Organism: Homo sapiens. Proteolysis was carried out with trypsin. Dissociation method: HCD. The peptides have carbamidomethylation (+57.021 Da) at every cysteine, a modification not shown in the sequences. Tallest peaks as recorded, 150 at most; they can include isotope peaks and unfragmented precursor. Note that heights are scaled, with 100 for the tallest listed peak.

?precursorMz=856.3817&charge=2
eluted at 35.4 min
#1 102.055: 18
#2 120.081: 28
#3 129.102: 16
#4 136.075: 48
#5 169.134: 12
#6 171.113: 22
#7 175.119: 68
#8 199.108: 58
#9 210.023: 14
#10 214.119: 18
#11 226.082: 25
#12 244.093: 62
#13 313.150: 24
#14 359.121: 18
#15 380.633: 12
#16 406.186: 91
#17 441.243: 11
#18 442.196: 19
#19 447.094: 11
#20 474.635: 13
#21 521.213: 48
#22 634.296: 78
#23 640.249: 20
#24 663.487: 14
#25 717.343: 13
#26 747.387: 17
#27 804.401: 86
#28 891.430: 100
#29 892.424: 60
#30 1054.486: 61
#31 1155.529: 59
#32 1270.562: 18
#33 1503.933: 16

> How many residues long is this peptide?
Number of residues: 15.

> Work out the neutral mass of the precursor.
1710.749 Da, obtained as 2 × (m/z − 1.00728).

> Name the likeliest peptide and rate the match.
(+42.01)-GVNEDTYSGILDCAR (confidence 99%)

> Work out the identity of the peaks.
175.119 y1 | 406.186 y3 | 521.213 y4 | 634.296 y5 | 747.387 y6 | 804.401 y7 | 891.430 y8 | 1270.562 y11 | 199.108 b2 | 313.150 b3 | 442.196 b4 | 171.113 a2 | 214.119 int. VN | 226.082 int. NE-H2O | 244.093 int. NE | 359.121 int. NED | 102.055 imm. E | 136.075 imm. Y

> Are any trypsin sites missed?
No missed sites.

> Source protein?
Mitochondrial glutamate carrier 1 (SLC25A22, Q9H936), residues 259 to 273.

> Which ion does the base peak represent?
The peak at m/z 891.430 belongs to y8, i.e. the last 8 residues (SGILDCAR), charge 1+.

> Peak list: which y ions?
y1, y3, y4, y5, y6, y7, y8 and y11.